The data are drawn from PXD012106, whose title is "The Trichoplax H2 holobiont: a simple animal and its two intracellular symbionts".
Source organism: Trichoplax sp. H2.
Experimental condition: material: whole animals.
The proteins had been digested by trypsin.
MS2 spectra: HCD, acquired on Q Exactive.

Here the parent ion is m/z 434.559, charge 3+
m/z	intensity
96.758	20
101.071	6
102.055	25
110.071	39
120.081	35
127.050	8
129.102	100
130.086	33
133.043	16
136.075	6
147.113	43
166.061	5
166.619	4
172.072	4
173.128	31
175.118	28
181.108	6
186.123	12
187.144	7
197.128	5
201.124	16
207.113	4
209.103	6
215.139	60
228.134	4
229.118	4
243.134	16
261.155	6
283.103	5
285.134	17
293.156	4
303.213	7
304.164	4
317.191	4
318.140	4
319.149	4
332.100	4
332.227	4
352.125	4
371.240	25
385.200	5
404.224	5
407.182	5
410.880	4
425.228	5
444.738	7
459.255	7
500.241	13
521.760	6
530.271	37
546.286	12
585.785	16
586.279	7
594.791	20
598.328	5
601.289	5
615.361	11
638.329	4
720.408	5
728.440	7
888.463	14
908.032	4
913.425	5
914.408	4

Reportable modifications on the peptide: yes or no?
Yes. To report: carbamidomethylation on C5.

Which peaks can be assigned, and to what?
147.113  y1
261.155  y2
459.255  y4
615.361  y5
728.440  y6
888.463  y7
444.738  y7++
530.271  y9++
594.791  y10++
243.134  b2
129.102  y1-H2O
130.086  y1-NH3
598.328  y5-NH3
521.760  y9-NH3++
585.785  y10-H2O++
586.279  y10-NH3++
215.139  a2
332.100  GNC(+57.02) internal
102.055  imm(E)
133.043  imm(C(cam))

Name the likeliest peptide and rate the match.
IEGNC(+57.02)IRPTNK (high)

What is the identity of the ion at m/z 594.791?
The peak at m/z 594.791 comes from y10++, that is, the last 10 residues (EGNCIRPTNK), charge 2+.

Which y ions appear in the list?
y1, y2, y4, y5, y6, y7, y9 and y10.